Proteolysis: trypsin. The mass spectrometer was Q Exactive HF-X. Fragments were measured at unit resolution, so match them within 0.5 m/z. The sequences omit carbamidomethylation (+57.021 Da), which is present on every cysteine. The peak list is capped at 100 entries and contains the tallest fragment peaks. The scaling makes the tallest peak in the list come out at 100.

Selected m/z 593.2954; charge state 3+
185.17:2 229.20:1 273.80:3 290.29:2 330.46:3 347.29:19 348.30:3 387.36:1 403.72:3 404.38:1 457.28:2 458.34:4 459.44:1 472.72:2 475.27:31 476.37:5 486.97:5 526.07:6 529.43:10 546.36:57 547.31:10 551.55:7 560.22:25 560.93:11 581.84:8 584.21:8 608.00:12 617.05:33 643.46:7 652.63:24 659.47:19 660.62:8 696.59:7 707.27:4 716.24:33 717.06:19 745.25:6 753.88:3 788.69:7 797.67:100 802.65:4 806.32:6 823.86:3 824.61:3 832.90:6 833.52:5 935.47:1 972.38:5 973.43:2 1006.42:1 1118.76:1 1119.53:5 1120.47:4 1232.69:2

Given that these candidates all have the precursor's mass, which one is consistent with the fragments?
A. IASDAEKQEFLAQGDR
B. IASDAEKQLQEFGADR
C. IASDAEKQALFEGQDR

A, IASDAEKQEFLAQGDR.

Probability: 99%
Peak annotations: b2 at 185.17; y5²⁺ at 273.80; y2 at 290.29; y6²⁺ at 330.46; y3 at 347.29; b4 at 387.36; y7²⁺ at 403.72; b5 at 458.34; b5 M+1 at 459.44; y4 at 475.27; y4 M+1 at 476.37; b9²⁺ at 486.97; y5 at 546.36; y5 M+1 at 547.31; b10-H2O²⁺ at 551.55; b10²⁺ at 560.22; b11-H2O²⁺ at 608.00; b11²⁺ at 617.05; b12-H2O²⁺ at 643.46; b12²⁺ at 652.63; y6 at 659.47; y6 M+1 at 660.62; y12²⁺ at 696.59; b13²⁺ at 716.24; y13²⁺ at 753.88; y14²⁺ at 797.67; b15²⁺ at 802.65; y15²⁺ at 832.90; y8 at 935.47; b10 at 1119.53; b10 M+1 at 1120.47; b11 at 1232.69